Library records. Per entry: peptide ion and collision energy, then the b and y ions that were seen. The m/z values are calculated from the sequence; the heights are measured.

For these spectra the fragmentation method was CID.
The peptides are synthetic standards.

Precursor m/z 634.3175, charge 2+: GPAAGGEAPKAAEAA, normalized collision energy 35
589.794|1000 <b14(2+)>
611.278|590 <b8>
971.479|590 <y11>
657.357|560 <y7>
554.275|450 <b13(2+)>
728.394|420 <y8>
540.241|340 <b7>
914.458|270 <y10>
1042.516|200 <y12>
297.156|180 <b4>
1107.543|170 <b13>
857.436|140 <y9>
354.177|100 <b5>
226.119|90 <b3>
907.463|80 <b11>
411.199|70 <b6>
836.426|70 <b10>
489.754|50 <b12(2+)>
605.807|50 <y14(2+)>
1113.553|50 <y13>
708.331|30 <b9>
454.235|20 <b11(2+)>
560.304|20 <y6>
432.209|10 <y5>
978.500|10 <b12>

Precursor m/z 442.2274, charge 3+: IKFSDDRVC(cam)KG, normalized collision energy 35
431.725|1000 <b7(2+)>
561.274|920 <b9(2+)>
463.233|600 <y4>
364.165|530 <y3>
481.259|460 <b8(2+)>
204.134|260 <y2>
625.322|210 <b10(2+)>
242.186|120 <b2>
389.255|70 <b3>
425.198|70 <y7(2+)>
862.442|70 <b7>
961.510|70 <b8>
542.248|60 <y9(2+)>
468.714|40 <y8(2+)>
232.120|30 <y4(2+)>
353.674|30 <b6(2+)>
367.684|30 <y6(2+)>
706.341|30 <b6>
476.287|20 <b4>
606.296|20 <y10(2+)>
238.647|10 <b4(2+)>
591.314|10 <b5>

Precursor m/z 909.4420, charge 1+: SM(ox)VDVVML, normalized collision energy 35
778.347|1000 <b7>
647.307|940 <b6>
548.238|410 <b5>
449.170|110 <b4>
362.211|40 <y3>
334.143|30 <b3>
461.279|30 <y4>
675.375|30 <y6>
576.306|10 <y5>

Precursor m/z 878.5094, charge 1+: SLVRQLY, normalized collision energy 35
456.293|1000 <b4>
697.436|980 <b6>
584.352|460 <b5>
579.325|150 <y4>
678.393|140 <y5>
300.192|60 <b3>
423.224|50 <y3>
791.477|40 <y6>

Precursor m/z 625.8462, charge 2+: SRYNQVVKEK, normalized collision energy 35
552.793|1000 <b9(2+)>
847.442|694 <b7>
975.537|551 <b8>
748.374|275 <b6>
276.155|163 <y2>
1104.580|122 <b9>
404.250|112 <y3>
503.319|112 <y4>
649.305|82 <b5>
521.247|61 <b4>
602.387|61 <y5>
1007.552|51 <y8>
504.280|31 <y8(2+)>
424.225|20 <b7(2+)>
488.272|20 <b8(2+)>
844.489|20 <y7>
244.140|10 <b2>
374.690|10 <b6(2+)>
407.204|10 <b3>
730.446|10 <y6>

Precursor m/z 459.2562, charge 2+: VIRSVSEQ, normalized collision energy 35
771.436|1000 <b7>
555.361|590 <b5>
705.353|440 <y6>
363.151|380 <y3>
147.076|340 <y1>
369.261|290 <b3>
642.393|290 <b6>
549.251|190 <y5>
213.160|140 <b2>
386.222|140 <b7(2+)>
276.119|60 <y2>
818.437|30 <y7>
409.722|20 <y7(2+)>
278.184|10 <b5(2+)>
353.180|10 <y6(2+)>

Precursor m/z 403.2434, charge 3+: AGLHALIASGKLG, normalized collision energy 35
374.240|1000 <y4>
461.272|919 <y5>
532.309|687 <y6>
338.711|586 <b7(2+)>
266.658|475 <y6(2+)>
676.414|444 <b7>
563.330|344 <b6>
231.140|182 <y5(2+)>
417.745|141 <b9(2+)>
282.169|111 <b6(2+)>
483.790|91 <y10(2+)>
323.200|81 <y7(2+)>
747.451|81 <b8>
379.209|71 <b4>
317.218|51 <y3>
540.332|40 <y11(2+)>
566.846|40 <b12(2+)>
568.843|40 <y12(2+)>
159.113|30 <y3(2+)>
645.393|30 <y7>
450.246|20 <b5>
510.303|20 <b11(2+)>
129.066|10 <b2>

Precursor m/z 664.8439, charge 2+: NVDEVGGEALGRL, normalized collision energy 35
599.297|1000 <b12(2+)>
772.431|490 <y8>
1115.569|260 <y11>
984.463|240 <b10>
458.188|220 <b4>
871.379|220 <b9>
345.224|190 <y3>
557.257|190 <b5>
529.346|160 <y5>
715.410|100 <y7>
800.342|80 <b8>
558.288|60 <y11(2+)>
1000.542|60 <y10>
614.278|50 <b6>
214.119|40 <b2>
288.203|30 <y2>
329.146|30 <b3>
607.822|30 <y12(2+)>
1041.485|30 <b11>
658.388|20 <y6>

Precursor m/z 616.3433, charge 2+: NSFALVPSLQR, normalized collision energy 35
600.346|1000 <y5>
632.340|380 <b6>
699.415|350 <y6>
812.499|190 <y7>
533.272|180 <b5>
883.536|160 <y8>
515.806|150 <y9(2+)>
349.151|100 <b3>
420.188|100 <b4>
1030.604|30 <y9>
503.294|20 <y4>
303.178|10 <y2>
350.211|10 <y6(2+)>
729.393|10 <b7>

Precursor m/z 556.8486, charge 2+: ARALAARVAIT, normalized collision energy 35
483.304|1000 <b5>
497.319|890 <b10(2+)>
885.552|680 <y9>
440.777|490 <b9(2+)>
355.725|350 <b7(2+)>
701.430|250 <y7>
814.515|220 <y8>
228.146|140 <b2>
630.393|120 <y6>
405.259|100 <b8(2+)>
521.330|80 <y10(2+)>
412.267|60 <b4>
299.183|50 <b3>
710.442|40 <b7>
880.548|40 <b9>
233.150|30 <y2>
443.279|30 <y9(2+)>
315.700|20 <y6(2+)>
993.632|20 <b10>
242.156|10 <b5(2+)>
403.255|10 <y4>
809.510|10 <b8>

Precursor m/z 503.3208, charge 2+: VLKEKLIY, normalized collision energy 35
397.245|1000 <y6(2+)>
412.784|970 <b7(2+)>
793.482|920 <y6>
824.560|550 <b7>
453.787|480 <y7(2+)>
665.387|380 <y5>
182.081|270 <y1>
213.160|260 <b2>
711.476|220 <b6>
295.165|130 <y2>
470.297|110 <b4>
536.344|110 <y4>
598.392|110 <b5>
906.566|70 <y7>
341.255|40 <b3>
356.242|30 <b6(2+)>
408.249|20 <y3>
333.197|10 <y5(2+)>

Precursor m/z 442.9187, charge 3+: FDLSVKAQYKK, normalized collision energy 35
532.827|1000 <y9(2+)>
476.285|230 <y8(2+)>
590.340|170 <y10(2+)>
263.103|150 <b2>
590.822|140 <b10(2+)>
432.769|50 <y7(2+)>
376.187|20 <b3>
147.113|10 <y1>
383.235|10 <y6(2+)>
566.330|10 <y4>
637.367|10 <y5>